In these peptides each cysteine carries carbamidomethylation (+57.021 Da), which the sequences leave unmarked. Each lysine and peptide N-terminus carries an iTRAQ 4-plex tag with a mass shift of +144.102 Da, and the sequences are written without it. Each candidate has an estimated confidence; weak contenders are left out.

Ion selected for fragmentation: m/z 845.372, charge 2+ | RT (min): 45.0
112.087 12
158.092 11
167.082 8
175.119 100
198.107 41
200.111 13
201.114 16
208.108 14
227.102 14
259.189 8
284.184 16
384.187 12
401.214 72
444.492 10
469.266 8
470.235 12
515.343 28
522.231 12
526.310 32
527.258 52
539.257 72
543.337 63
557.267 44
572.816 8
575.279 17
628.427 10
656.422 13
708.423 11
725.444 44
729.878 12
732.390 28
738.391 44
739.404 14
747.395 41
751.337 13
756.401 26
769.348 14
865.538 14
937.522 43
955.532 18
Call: RLEIS[Phospho]PDSS[Phospho]PER
ID confidence: 0.95
Could also be: nothing close
Formula: C61[13C]3H110N19[15N]O29P2; Theoretical neutral mass: 1688.7294 Da; Matched intensity: 51%; Source protein: Plakophilin-2 (PKP2, Q99959); Residues: 147-158; Species: Homo sapiens
Annotation:
112.087 12 imm(R-NH3)
158.092 11 y1-NH3
167.082 8 none
175.119 100 y1
198.107 41 none
200.111 13 none
201.114 16 none
208.108 14 none
227.102 14 int PE
259.189 8 none
284.184 16 none
384.187 12 y3-NH3
401.214 72 y3
444.492 10 none
469.266 8 b7-H3PO4++
470.235 12 y4-H3PO4
515.343 28 a3
522.231 12 none
526.310 32 b3-NH3
527.258 52 none
539.257 72 none
543.337 63 b3
557.267 44 y5-H3PO4
572.816 8 none
575.279 17 none
628.427 10 a4
656.422 13 b4
708.423 11 none
725.444 44 b5-H3PO4
729.878 12 none
732.390 28 none
738.391 44 none
739.404 14 none
747.395 41 none
751.337 13 none
756.401 26 none
769.348 14 y7-H3PO4
865.538 14 none
937.522 43 b7-H3PO4
955.532 18 none

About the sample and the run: The sample material stems from Homo sapiens. Experimental condition: strain: HCT116; material: cells; extract: IMAC phosphopeptide enrichment; itraq mix: metastatic clone (116, 117) and non-metastatic parent clone (114, 115). The sample was digested using trypsin. Tandem mass spectra were obtained on LTQ Orbitrap Velos.